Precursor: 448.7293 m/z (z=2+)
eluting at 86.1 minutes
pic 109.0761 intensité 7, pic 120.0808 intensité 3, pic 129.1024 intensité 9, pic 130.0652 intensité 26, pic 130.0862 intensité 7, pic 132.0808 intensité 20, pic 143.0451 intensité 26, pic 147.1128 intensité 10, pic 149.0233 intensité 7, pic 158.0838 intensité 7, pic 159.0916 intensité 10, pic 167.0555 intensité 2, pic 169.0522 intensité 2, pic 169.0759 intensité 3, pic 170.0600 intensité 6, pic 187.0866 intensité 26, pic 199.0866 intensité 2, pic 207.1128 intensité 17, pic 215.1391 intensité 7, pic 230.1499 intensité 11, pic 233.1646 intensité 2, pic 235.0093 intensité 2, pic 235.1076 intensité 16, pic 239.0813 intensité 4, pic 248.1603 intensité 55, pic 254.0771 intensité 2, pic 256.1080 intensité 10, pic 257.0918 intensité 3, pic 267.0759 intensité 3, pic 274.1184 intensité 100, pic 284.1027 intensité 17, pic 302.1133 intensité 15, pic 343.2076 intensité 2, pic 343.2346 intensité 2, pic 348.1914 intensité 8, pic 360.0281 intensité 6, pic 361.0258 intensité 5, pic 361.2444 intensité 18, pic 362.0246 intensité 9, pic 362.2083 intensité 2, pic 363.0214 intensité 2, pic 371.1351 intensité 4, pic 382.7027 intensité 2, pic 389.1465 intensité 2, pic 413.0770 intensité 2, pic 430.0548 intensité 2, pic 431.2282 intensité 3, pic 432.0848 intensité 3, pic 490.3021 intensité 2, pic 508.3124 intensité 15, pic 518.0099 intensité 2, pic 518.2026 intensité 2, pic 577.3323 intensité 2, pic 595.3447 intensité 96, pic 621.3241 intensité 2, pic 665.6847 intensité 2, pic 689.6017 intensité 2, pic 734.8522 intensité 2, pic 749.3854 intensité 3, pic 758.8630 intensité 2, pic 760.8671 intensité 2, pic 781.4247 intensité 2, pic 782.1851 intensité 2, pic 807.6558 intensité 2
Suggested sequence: DWSFITK
Confidence: secure, 99%
Molecular formula: C43H61N9O12 | Bonds covered: 6 of 6 | Source protein: Aspartate aminotransferase (CHLRE_02g097900v5, A8I263) | Measured neutral mass: 895.444 Da | Order not shown by the fragments: none
Labelled peaks:
120.08	imm F
129.10	y1-18
130.09	y1-17
147.11	y1
159.09	imm W
207.11	internal-SF-28
215.14	internal-IT
230.15	y2-18
235.11	internal-SF
248.16	y2
274.12	a2
284.10	b2-18
302.11	b2
343.23	y3-18
348.19	internal-SFI
361.24	y3
362.21	internal-FIT
371.14	b3-18
382.70	y6-17^2
389.15	b3
490.30	y4-18
508.31	y4
518.20	b4-18
577.33	y5-18
595.34	y5
781.42	y6

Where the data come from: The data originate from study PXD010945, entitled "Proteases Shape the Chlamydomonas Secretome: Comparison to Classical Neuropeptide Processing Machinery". Derived from Chlamydomonas reinhardtii. The sample: material: soluble secretome of mating gametes; extract: SDS-PAGE gel slice, tryptic digest. Digestion: trypsin. Mass spectrometer used: Orbitrap Fusion.